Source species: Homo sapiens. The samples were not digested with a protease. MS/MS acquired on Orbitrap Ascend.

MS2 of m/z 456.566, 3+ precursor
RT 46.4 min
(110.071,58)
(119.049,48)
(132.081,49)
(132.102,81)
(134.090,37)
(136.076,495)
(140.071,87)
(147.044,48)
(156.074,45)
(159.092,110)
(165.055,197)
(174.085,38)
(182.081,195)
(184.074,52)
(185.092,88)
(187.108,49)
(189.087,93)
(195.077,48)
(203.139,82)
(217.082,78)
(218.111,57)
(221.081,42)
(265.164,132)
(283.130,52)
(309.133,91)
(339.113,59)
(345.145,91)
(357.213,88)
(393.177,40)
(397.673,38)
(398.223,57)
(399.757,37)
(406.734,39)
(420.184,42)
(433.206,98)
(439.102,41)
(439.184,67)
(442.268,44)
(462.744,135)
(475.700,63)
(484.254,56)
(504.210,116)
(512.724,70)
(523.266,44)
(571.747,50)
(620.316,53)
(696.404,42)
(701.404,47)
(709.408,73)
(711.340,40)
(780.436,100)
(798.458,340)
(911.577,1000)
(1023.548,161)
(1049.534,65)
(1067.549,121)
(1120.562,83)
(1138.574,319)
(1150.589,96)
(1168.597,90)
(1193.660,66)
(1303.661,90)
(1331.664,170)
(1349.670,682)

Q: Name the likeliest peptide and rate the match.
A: QTDVERIKDTY [99%]

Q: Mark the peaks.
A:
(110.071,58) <n/a>
(119.049,48) <n/a>
(132.081,49) <n/a>
(132.102,81) <n/a>
(134.090,37) <n/a>
(136.076,495) <imm Y>
(140.071,87) <n/a>
(147.044,48) <n/a>
(156.074,45) <n/a>
(159.092,110) <n/a>
(165.055,197) <n/a>
(174.085,38) <n/a>
(182.081,195) <y1>
(184.074,52) <n/a>
(185.092,88) <n/a>
(187.108,49) <n/a>
(189.087,93) <n/a>
(195.077,48) <n/a>
(203.139,82) <n/a>
(217.082,78) <n/a>
(218.111,57) <n/a>
(221.081,42) <n/a>
(265.164,132) <n/a>
(283.130,52) <y2>
(309.133,91) <n/a>
(339.113,59) <n/a>
(345.145,91) <b3>
(357.213,88) <internal IKD>
(393.177,40) <n/a>
(397.673,38) <n/a>
(398.223,57) <y6++>
(399.757,37) <n/a>
(406.734,39) <n/a>
(420.184,42) <n/a>
(433.206,98) <n/a>
(439.102,41) <n/a>
(439.184,67) <n/a>
(442.268,44) <n/a>
(462.744,135) <y7++>
(475.700,63) <n/a>
(484.254,56) <n/a>
(504.210,116) <n/a>
(512.724,70) <n/a>
(523.266,44) <n/a>
(571.747,50) <n/a>
(620.316,53) <y10++>
(696.404,42) <n/a>
(701.404,47) <n/a>
(709.408,73) <n/a>
(711.340,40) <b6-H2O>
(780.436,100) <n/a>
(798.458,340) <n/a>
(911.577,1000) <n/a>
(1023.548,161) <y8>
(1049.534,65) <n/a>
(1067.549,121) <b9-H2O>
(1120.562,83) <y9-H2O>
(1138.574,319) <y9>
(1150.589,96) <n/a>
(1168.597,90) <b10-H2O>
(1193.660,66) <n/a>
(1303.661,90) <n/a>
(1331.664,170) <n/a>
(1349.670,682) <n/a>

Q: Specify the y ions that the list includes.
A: y1, y2, y6, y7, y8, y9 and y10.

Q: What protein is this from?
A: Laminin subunit alpha-3 (LAMA3, Q16787), residues 2310 to 2320.